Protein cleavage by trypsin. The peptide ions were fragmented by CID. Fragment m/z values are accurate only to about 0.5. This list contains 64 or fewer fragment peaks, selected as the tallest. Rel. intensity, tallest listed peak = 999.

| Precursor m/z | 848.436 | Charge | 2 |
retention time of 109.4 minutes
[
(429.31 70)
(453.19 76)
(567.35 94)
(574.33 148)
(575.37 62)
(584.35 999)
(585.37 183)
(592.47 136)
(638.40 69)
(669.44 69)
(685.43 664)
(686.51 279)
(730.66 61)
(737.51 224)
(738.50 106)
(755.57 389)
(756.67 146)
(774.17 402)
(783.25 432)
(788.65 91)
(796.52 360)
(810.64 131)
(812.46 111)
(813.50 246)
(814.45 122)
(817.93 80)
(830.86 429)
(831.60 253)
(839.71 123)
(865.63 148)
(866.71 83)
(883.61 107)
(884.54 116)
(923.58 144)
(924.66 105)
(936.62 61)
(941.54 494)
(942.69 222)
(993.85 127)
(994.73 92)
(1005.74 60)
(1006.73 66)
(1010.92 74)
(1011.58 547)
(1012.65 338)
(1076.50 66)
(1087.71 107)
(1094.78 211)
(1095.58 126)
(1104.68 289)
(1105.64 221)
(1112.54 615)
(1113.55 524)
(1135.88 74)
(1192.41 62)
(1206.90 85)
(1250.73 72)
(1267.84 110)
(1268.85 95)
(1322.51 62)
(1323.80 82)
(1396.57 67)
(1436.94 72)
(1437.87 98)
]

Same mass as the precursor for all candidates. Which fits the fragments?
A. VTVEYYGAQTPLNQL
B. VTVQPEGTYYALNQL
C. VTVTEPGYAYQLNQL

Answer: A (VTVEYYGAQTPLNQL). Counting the matched b and y ions gives 17 for A, 6 for B and 4 for C.

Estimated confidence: firm
Labelled peaks: 584.35 y5, 685.43 y6, 1112.54 b10, 1011.58 b9, 1113.55 b10 isotope, 941.54 y9, 755.57 b6, 1012.65 b9 isotope, 1104.68 y10, 686.51 y6 isotope, 813.50 y7, 737.51 b6-18, 942.69 y9 isotope, 1105.64 y10 isotope, 585.37 y5 isotope, 574.33 b5-18, 756.67 b6 isotope, 923.58 y9-18, 592.47 b5, 839.71 precursor-18^2+, 814.45 y7 isotope, 884.54 y8, 812.46 b7, 883.61 b8, 738.50 b6-18 isotope, 924.66 y9-18 isotope, 567.35 y5-17, 1436.94 b13, 1250.73 y11-17, 429.31 b4, 1396.57 y12, 575.37 b5-18 isotope